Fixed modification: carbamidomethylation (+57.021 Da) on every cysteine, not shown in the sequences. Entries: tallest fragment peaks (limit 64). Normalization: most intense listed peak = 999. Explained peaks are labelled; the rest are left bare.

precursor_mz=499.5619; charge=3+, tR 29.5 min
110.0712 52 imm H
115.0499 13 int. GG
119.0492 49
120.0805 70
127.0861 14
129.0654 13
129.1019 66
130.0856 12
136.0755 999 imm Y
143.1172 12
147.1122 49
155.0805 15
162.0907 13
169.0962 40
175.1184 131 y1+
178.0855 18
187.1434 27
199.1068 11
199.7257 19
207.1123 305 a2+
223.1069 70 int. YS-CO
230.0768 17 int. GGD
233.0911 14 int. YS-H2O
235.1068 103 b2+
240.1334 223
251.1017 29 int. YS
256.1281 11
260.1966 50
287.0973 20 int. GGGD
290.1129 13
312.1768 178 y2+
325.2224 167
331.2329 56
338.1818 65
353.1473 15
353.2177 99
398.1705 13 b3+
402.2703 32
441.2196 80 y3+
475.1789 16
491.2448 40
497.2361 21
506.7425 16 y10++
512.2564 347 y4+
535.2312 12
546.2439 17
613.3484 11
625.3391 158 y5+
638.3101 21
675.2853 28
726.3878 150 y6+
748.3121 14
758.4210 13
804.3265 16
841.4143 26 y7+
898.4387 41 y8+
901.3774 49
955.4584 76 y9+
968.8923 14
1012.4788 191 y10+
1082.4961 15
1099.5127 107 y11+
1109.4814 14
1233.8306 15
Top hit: YAYSGGGDTIAEHR [0.99]
Modifications: none; Monoisotopic mass: 1495.6692 Da; Error: -3.5 ppm; Explained intensity: 68%; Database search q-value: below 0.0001; Protein: Tryptophan--tRNA ligase, cytoplasmic (G4VC69); Position in protein: 315-328; Species: Schistosoma mansoni; Neutral mass: 1495.664 Da; Order not fixed by the main ion series: Y1-A2

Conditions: The origin of the sample is Schistosoma mansoni. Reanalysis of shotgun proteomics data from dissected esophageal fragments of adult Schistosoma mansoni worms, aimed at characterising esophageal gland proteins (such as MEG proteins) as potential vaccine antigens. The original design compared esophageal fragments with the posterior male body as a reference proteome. The sample: material: esophageal fragment of adult worm; time: adult, 45 days after mouse infection. Proteolysis was carried out with trypsin. Instrument of acquisition: Q Exactive HF.